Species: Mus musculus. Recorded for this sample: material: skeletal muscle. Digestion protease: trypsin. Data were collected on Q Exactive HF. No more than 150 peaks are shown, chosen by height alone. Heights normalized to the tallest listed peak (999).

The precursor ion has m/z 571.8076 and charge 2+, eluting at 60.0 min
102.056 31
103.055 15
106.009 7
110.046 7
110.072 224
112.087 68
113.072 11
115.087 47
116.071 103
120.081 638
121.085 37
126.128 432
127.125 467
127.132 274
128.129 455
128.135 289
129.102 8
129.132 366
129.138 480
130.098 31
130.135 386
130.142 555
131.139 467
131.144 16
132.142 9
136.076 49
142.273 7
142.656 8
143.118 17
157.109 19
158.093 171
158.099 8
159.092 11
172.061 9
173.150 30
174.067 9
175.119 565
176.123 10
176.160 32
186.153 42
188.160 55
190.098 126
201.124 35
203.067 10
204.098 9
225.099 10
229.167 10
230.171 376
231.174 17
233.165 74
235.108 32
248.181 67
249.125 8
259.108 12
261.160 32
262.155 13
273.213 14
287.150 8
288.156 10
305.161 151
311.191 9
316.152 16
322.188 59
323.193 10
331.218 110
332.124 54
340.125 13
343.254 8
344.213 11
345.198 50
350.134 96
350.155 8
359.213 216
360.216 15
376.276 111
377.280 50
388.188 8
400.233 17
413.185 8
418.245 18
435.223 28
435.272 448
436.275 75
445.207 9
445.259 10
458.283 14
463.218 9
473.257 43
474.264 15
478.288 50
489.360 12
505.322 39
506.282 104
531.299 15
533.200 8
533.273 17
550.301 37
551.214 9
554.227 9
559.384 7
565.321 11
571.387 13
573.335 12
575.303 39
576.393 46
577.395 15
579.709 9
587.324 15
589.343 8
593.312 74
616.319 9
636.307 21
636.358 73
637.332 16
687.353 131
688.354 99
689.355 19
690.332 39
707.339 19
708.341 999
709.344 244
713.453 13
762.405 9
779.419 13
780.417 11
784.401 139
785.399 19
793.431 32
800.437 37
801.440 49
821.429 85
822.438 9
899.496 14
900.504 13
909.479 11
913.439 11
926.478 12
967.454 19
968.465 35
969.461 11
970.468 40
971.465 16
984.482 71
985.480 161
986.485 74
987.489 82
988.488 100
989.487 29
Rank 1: [+229.1629]-EFSDIFR, probability 99%
Chemical formula: C50[13C]4H80N11[15N]O15 | Theoretical neutral mass: 1141.5971 Da | Precursor error: +3.1 ppm | Bond coverage: 6 of 6 | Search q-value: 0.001 | Source protein: Vesicle-fusing ATPase (Nsf, P46460) | Order not shown by the fragments: none
Explained peaks: 102.056 Imm-E, 112.087 Imm-R-NH3, 120.081 Imm-F, 121.085 Imm-F isotope, 126.128 tag reporter, 127.125 tag reporter, 127.132 tag reporter, 128.129 tag reporter, 128.135 tag reporter, 129.132 tag reporter, 129.138 tag reporter, 130.135 tag reporter, 130.142 tag reporter, 131.139 tag reporter, 131.144 tag reporter, 132.142 tag reporter isotope, 157.109 y1-H2O+, 158.093 y1-NH3+, 175.119 y1+, 176.123 y1+ isotope, 203.067 internal SD, 230.171 cleaved tag, 231.174 cleaved tag isotope, 233.165 internal IF-CO, 235.108 internal FS, 261.160 internal IF, 305.161 y2-NH3+, 316.152 internal SDI, 322.188 y2+, 323.193 y2+ isotope, 331.218 a1+, 332.124 internal FSD-H2O, 350.134 internal FSD, 359.213 b1+, 360.216 b1+ isotope, 418.245 y3-NH3+, 435.272 y3+, 436.275 y3+ isotope, 463.218 internal FSDI, 478.288 a2+, 506.282 b2+, 533.273 y4-NH3+, 550.301 y4+, 565.321 a3+, 575.303 b3-H2O+, 593.312 b3+, 637.332 y5+, 690.332 b4-H2O+, 708.341 b4+, 709.344 b4+ isotope, 784.401 y6+, 785.399 y6+ isotope, 793.431 a5+, 821.429 b5+, 822.438 b5+ isotope
Probable second peptide in the scan: [+229.1629]-NEVDLVVHSLK[+229.1629] (3+), giving 376.276 y1+, 473.257 b2+, 489.360 y2+, 576.393 y3+, 687.353 b4+, 713.453 y4+, 800.437 b5+